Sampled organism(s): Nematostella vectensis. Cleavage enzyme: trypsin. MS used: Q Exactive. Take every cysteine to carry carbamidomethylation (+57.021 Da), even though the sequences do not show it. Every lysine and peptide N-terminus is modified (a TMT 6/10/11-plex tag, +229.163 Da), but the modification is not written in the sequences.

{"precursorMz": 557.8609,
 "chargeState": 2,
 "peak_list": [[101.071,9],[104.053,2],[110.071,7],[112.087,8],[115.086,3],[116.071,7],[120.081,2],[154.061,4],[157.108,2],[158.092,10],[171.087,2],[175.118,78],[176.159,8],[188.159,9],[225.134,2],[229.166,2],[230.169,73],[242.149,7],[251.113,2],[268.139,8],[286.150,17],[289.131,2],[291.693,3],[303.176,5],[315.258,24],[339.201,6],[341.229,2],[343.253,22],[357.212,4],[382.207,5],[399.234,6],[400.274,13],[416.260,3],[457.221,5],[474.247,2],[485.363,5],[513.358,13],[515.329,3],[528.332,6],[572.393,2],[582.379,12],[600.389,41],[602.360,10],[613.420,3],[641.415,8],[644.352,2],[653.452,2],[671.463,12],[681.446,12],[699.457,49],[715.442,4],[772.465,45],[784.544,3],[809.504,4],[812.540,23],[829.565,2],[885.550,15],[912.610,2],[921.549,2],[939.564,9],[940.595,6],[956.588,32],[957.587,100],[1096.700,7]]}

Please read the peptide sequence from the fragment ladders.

The neutral mass is 1113.707 Da for the 2+ precursor at m/z 557.8609.

y ions in order from the C-terminus, measured from water plus a proton (19.018):
y1 175.118: +156.100 = R
y2 303.176: +128.058 = Q
y3 416.260: +113.084 = L/I
y4 515.329: +99.069 = V
y5 602.360: +87.031 = S
y6 715.442: +113.082 = L/I
y7 772.465: +57.023 = G
Last y -> MH+ (whole peptide): 342.25 = L/I with the terminal +229.16

The b ions, taken from the N-terminus, build up from a proton (1.007):
b1 343.253: +342.246 = L/I with the terminal +229.16
b2 400.274: +57.021 = G
b3 513.358: +113.084 = L/I
b4 600.389: +87.031 = S
b5 699.457: +99.068 = V
b6 812.540: +113.083 = L/I
b7 940.595: +128.055 = Q
End of the b ladder to MH+ - H2O: 156.11 = R

matched_peptide = IGISVIQR; calculated_mass = 1113.707 Da. The mass differences alone cannot distinguish L from I.

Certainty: almost certain, 99%
Labelled peaks: immonium Q = 101.071; immonium R-NH3 = 112.087; y(1)-H2O = 157.108; y(1)-NH3 = 158.092; y(1) = 175.118; intact tag = 230.169; internal IQ = 242.149; y(2)-NH3 = 286.150; y(2) = 303.176; a(1) = 315.258; b(1) = 343.253; internal GISV = 357.212; y(3)-NH3 = 399.234; b(2) = 400.274; y(3) = 416.260; a(3) = 485.363; b(3) = 513.358; y(4) = 515.329; a(4) = 572.393; b(4)-H2O = 582.379; b(4) = 600.389; y(5) = 602.360; a(5) = 671.463; b(5)-H2O = 681.446; b(5) = 699.457; y(6) = 715.442; y(7) = 772.465; a(6) = 784.544; b(6) = 812.540; a(7) = 912.610; b(7) = 940.595